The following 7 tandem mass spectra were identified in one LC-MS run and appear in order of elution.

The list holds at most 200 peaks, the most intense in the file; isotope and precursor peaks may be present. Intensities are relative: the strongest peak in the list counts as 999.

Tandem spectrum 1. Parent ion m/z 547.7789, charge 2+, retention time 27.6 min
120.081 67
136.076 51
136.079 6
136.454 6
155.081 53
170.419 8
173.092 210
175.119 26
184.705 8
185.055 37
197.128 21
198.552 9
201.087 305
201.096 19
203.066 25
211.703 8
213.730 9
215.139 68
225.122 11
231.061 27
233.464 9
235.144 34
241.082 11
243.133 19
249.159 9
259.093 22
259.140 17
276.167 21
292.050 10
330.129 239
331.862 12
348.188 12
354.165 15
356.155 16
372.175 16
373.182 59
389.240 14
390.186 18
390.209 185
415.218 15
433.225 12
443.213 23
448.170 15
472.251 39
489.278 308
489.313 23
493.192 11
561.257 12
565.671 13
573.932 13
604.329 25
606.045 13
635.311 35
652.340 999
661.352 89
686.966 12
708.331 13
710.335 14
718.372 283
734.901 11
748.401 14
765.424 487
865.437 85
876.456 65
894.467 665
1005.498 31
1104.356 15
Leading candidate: AEEIYVNTR
Confidence: confident
Fragment matches: immonium Y = 136.08 | a2 = 173.09 | y1 = 175.12 | b2 = 201.09 | internal EI-CO = 215.14 | internal EI-H2O = 225.12 | internal EE-H2O = 241.08 | internal EI = 243.13 | internal EE = 259.09 | y2-NH3 = 259.14 | y2 = 276.17 | b3 = 330.13 | internal EEI-H2O = 354.17 | internal EEI = 372.18 | y3-NH3 = 373.18 | y3 = 390.21 | a4 = 415.22 | b4 = 443.21 | y4-NH3 = 472.25 | y4 = 489.28 | y5-NH3 = 635.31 | y5 = 652.34 | y6-NH3 = 748.40 | y6 = 765.42 | y7-H2O = 876.46 | y7 = 894.47 | y8-H2O = 1005.50
Likely interfering peptide: DDFGGSQLEK/2 at m/z 548.25, with b2 = 231.06 | y3 = 389.24 | y5 = 604.33 | y6 = 661.35 | y7 = 718.37 | y8 = 865.44

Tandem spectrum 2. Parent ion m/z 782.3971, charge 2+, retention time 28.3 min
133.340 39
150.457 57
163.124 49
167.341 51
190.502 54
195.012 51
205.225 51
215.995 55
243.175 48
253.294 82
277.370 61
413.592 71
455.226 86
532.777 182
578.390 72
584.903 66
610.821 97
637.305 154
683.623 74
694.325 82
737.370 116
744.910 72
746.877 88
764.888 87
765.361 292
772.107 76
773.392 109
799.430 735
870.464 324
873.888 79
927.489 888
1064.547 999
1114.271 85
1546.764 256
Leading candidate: AGTNGVHGAPLGEVER
Confidence: fairly confident
Fragment matches: y10++ = 532.78 | y12++ = 610.82 | b7 = 637.31 | b8 = 694.33 | a9 = 737.37 | y15++ = 746.88 | b9 = 765.36 | p-H2O++ = 773.39 | y7 = 799.43 | y8 = 870.46 | y9 = 927.49 | y10 = 1064.55

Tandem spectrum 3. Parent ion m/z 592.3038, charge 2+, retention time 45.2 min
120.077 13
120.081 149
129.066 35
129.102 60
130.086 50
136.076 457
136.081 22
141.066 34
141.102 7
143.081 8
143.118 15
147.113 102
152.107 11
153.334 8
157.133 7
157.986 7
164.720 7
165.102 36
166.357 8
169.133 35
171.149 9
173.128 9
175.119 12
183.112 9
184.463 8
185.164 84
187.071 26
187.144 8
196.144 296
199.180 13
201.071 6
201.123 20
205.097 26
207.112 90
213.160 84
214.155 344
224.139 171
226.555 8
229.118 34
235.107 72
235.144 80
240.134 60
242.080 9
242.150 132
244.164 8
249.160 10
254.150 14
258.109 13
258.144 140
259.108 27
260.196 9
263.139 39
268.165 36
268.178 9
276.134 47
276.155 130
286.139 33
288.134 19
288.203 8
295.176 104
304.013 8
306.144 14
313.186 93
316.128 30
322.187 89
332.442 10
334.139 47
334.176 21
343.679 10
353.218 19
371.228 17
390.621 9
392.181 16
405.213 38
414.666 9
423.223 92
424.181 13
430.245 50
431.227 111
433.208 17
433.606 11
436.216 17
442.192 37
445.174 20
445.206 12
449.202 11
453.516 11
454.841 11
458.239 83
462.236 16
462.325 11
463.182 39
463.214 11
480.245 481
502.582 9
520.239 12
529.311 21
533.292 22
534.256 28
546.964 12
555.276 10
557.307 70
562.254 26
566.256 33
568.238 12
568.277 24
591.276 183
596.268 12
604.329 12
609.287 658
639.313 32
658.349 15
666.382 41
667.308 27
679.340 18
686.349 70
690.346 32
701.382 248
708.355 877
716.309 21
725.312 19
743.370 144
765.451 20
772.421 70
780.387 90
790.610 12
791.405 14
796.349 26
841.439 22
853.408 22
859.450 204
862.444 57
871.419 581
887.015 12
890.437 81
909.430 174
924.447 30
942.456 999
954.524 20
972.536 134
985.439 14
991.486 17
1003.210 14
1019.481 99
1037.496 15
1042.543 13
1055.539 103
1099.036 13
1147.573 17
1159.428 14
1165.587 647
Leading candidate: QLAYVEGFEK
Confidence: confident
Fragment matches: immonium F = 120.08 | y1-H2O = 129.10 | y1-NH3 = 130.09 | immonium Y = 136.08 | y1 = 147.11 | internal EG = 187.07 | internal VE-CO = 201.12 | internal GF = 205.10 | internal AY-CO = 207.11 | a2 = 214.16 | b2-H2O = 224.14 | internal VE = 229.12 | internal AY = 235.11 | internal YV-CO = 235.14 | b2 = 242.15 | y2-H2O = 258.14 | internal YV = 263.14 | y2 = 276.16 | internal VEG = 286.14 | b3-H2O = 295.18 | b3 = 313.19 | internal EGF-H2O = 316.13 | internal EGF = 334.14 | internal AYV = 334.18 | internal YVE = 392.18 | y3-H2O = 405.21 | y3 = 423.22 | internal VEGF = 433.21 | y7++ = 436.22 | internal YVEG = 449.20 | b4-H2O = 458.24 | y4-H2O = 462.24 | internal EGFE = 463.18 | y4-NH3 = 463.21 | y4 = 480.25 | b5-H2O = 557.31 | y5 = 609.29 | b6-H2O = 686.35 | y6-H2O = 690.35 | y6 = 708.36 | b7-H2O = 743.37 | y7-H2O = 853.41 | y7 = 871.42 | b8-H2O = 890.44 | y8-H2O = 924.45 | y8 = 942.46 | b9-H2O = 1019.48 | b9 = 1037.50 | y9 = 1055.54
Likely interfering peptide: VLISAPATGDLK/2 at m/z 592.85, with b2 = 213.16 | y2 = 260.20 | y5 = 533.29 | y6 = 604.33 | y7 = 701.38 | y8 = 772.42 | y9 = 859.45 | y10 = 972.54

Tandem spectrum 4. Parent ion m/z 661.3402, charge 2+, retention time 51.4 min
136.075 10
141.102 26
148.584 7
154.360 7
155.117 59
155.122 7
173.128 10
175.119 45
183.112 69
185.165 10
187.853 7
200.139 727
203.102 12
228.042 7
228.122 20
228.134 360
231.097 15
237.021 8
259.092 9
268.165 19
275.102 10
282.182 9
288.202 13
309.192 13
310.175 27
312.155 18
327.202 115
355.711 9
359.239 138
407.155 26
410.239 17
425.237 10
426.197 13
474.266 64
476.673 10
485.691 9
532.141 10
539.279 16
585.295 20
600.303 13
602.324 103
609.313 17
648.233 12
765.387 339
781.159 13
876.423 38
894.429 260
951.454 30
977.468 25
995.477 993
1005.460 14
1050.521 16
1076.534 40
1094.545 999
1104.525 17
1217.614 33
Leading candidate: NIVTEYQDALR
Confidence: confident
Fragment matches: immonium Y = 136.08 | y1 = 175.12 | a2 = 200.14 | internal TE-CO = 203.10 | b2 = 228.13 | internal TE = 231.10 | y2 = 288.20 | b3-H2O = 309.19 | b3-NH3 = 310.18 | b3 = 327.20 | y3 = 359.24 | internal YQD = 407.16 | b4-H2O = 410.24 | y4 = 474.27 | b5-H2O = 539.28 | y5-NH3 = 585.30 | y5 = 602.32 | y6 = 765.39 | y7-H2O = 876.42 | y7 = 894.43 | y8-H2O = 977.47 | y8 = 995.48 | y9-H2O = 1076.53 | y9 = 1094.55

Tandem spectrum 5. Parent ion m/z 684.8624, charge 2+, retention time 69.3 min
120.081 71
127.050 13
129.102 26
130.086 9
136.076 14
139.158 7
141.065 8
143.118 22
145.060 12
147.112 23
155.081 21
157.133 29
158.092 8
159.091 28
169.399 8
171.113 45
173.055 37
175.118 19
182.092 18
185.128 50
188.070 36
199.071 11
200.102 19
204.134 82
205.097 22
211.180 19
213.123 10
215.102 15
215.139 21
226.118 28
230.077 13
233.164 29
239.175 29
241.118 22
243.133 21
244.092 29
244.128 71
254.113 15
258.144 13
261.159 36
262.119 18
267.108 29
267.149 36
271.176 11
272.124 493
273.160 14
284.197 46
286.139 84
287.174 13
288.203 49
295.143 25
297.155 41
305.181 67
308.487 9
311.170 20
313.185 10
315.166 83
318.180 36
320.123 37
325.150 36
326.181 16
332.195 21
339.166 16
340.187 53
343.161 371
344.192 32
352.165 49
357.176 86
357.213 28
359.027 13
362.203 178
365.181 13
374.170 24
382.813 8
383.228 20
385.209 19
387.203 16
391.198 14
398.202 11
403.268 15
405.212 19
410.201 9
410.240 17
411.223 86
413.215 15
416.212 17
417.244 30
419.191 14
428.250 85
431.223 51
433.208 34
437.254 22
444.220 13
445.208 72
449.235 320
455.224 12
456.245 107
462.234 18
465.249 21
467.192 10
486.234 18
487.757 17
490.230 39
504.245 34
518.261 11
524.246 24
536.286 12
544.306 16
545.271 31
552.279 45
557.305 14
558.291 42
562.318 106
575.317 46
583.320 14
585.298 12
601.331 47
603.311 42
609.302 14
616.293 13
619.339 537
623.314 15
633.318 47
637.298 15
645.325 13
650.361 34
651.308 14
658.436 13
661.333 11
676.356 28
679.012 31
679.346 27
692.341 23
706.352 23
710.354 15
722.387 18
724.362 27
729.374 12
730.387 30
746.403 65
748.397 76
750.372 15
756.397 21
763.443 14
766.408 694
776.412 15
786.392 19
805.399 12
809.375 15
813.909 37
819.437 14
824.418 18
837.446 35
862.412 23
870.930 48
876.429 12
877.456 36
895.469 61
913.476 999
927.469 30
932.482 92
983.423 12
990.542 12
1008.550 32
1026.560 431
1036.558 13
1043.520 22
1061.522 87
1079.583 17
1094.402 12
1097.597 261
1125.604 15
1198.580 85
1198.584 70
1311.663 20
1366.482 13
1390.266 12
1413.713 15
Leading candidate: GDVALFFGLSGTGK
Confidence: confident
Fragment matches: immonium F = 120.08 | y1-H2O = 129.10 | y1-NH3 = 130.09 | internal VA-CO = 143.12 | a2 = 145.06 | y1 = 147.11 | internal AL-CO = 157.13 | internal VA = 171.11 | b2 = 173.06 | internal AL = 185.13 | y2 = 204.13 | internal FG = 205.10 | internal DV = 215.10 | internal LF-CO = 233.16 | a3 = 244.13 | b3-H2O = 254.11 | internal GLS = 258.14 | internal LF = 261.16 | internal FF-CO = 267.15 | b3 = 272.12 | internal VAL = 284.20 | internal DVA = 286.14 | y3-H2O = 287.17 | internal FF = 295.14 | y3 = 305.18 | a4 = 315.17 | internal FGL = 318.18 | b4-H2O = 325.15 | internal ALF = 332.20 | b4 = 343.16 | y4-H2O = 344.19 | internal FFG = 352.17 | y4 = 362.20 | internal FGLS = 405.21 | a5 = 428.25 | y5-H2O = 431.22 | y5 = 449.24 | b5 = 456.25 | internal LFFG = 465.25 | y6-H2O = 544.31 | y6 = 562.32 | a6 = 575.32 | b6-H2O = 585.30 | y7-H2O = 601.33 | b6 = 603.31 | y7 = 619.34 | y8-H2O = 748.40 | y8 = 766.41 | y9-H2O = 895.47 | y9 = 913.48 | y10-H2O = 1008.55 | y10 = 1026.56 | y11-H2O = 1079.58 | y11 = 1097.60

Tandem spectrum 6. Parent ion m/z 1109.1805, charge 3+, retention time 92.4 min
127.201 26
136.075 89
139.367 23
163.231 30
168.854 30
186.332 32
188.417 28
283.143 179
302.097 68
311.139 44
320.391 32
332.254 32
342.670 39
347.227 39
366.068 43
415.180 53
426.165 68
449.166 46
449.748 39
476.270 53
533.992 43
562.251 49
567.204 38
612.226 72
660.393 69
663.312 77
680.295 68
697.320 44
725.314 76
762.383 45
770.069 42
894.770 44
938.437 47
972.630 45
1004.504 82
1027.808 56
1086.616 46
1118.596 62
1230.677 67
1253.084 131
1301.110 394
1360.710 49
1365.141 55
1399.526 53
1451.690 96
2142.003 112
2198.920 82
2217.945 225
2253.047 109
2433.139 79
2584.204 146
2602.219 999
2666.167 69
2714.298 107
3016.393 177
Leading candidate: YFDGELPAYQGPLHELDEEMEAMALETVK
Confidence: fairly confident
Fragment matches: immonium Y = 136.08 | a2 = 283.14 | internal DGE = 302.10 | b2 = 311.14 | y3 = 347.23 | internal DGEL = 415.18 | b3 = 426.17 | internal FDGE = 449.17 | y4 = 476.27 | b5 = 612.23 | y6 = 660.39 | a6 = 697.32 | b6 = 725.31 | y23++ = 1301.11 | b13 = 1451.69 | y19 = 2142.00 | y20-NH3 = 2253.05 | y21 = 2433.14 | y23-NH3 = 2584.20 | b23 = 2666.17 | y24 = 2714.30

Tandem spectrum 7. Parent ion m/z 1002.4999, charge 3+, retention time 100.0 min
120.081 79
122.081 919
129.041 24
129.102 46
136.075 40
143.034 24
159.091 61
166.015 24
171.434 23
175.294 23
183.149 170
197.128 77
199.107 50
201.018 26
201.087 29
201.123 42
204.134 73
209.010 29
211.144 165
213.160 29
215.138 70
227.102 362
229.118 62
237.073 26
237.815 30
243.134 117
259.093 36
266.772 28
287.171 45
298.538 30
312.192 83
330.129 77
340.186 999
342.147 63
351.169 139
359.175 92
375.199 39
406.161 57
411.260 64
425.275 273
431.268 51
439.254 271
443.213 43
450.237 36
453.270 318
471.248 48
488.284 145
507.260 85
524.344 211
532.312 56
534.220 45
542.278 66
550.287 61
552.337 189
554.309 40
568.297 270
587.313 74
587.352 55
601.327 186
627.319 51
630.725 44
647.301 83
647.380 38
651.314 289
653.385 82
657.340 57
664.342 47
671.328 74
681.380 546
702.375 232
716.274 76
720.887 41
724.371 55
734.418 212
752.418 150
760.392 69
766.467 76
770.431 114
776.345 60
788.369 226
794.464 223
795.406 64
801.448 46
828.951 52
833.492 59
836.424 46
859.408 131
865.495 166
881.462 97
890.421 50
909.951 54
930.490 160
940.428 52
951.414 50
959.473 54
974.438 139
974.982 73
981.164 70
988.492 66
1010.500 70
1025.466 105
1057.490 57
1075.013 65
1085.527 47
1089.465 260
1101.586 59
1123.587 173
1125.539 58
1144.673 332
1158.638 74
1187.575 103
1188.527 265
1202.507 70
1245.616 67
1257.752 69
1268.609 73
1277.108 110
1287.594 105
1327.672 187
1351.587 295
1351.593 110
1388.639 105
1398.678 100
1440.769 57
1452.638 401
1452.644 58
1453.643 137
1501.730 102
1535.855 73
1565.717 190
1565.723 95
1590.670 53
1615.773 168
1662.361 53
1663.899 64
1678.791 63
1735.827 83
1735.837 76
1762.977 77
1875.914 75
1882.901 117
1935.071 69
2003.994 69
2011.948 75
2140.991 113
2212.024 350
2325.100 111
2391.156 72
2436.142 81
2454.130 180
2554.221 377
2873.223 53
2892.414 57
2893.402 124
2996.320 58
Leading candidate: LPEIVEIAEEFGLLTYVDDAHGSGVM(ox)GK
Confidence: confident
Fragment matches: immonium F = 120.08 | y1-H2O = 129.10 | immonium Y = 136.08 | a2 = 183.15 | internal LT-H2O = 197.13 | internal PE-CO = 199.11 | internal AE = 201.09 | internal VE-CO = 201.12 | y2 = 204.13 | b2 = 211.14 | internal IV = 213.16 | internal LT = 215.14 | internal PE = 227.10 | internal VE = 229.12 | internal EI = 243.13 | internal EE = 259.09 | y3-CH4SO = 287.17 | a3 = 312.19 | internal AEE = 330.13 | b3 = 340.19 | y3 = 351.17 | internal EEF = 406.16 | a4 = 425.28 | internal FGLL = 431.27 | internal PEIV = 439.25 | internal EIAE = 443.21 | y4 = 450.24 | b4 = 453.27 | internal EIVE = 471.25 | y5 = 507.26 | a5 = 524.34 | b5 = 552.34 | internal PEIVE = 568.30 | y7-CH4SO = 587.31 | y7 = 651.31 | a6 = 653.39 | b6 = 681.38 | y8-CH4SO = 724.37 | a7 = 766.47 | y8 = 788.37 | b7 = 794.46 | y9-CH4SO = 795.41 | y9 = 859.41 | b8 = 865.50 | y10 = 974.44 | p-CH4SO+++ = 981.16 | y11-CH4SO = 1025.47 | y11 = 1089.47 | b10 = 1123.59 | y12 = 1188.53 | y24-NH3++ = 1268.61 | y24++ = 1277.11 | y13-CH4SO = 1287.59 | b12 = 1327.67 | y13 = 1351.59 | y14-CH4SO = 1388.64 | b13 = 1440.77 | y14 = 1452.64 | y14 isotope = 1453.64 | y15-CH4SO = 1501.73 | y15 = 1565.72 | y16 = 1678.79 | y17 = 1735.84 | y18 = 1882.90 | y19 = 2011.95 | y20 = 2140.99 | y21 = 2212.02 | y22 = 2325.10 | y23-H2O = 2436.14 | y23 = 2454.13 | y27 = 2892.41 | y27 isotope = 2893.40

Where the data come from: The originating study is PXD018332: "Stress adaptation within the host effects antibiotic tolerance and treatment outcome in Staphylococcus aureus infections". The sample was taken from Staphylococcus aureus. The study asks how host-mediated stress (acidic pH, neutrophils, murine abscesses) and antibiotic treatment promote antibiotic-tolerant persisters in Staphylococcus aureus. Proteomics of insoluble protein fractions was used to link protein aggregation with dormancy and regrowth. Conditions of this sample: extract: insoluble protein fraction, trypsin digest. Proteins were cut into peptides with trypsin. Mass spectrometer: Q Exactive.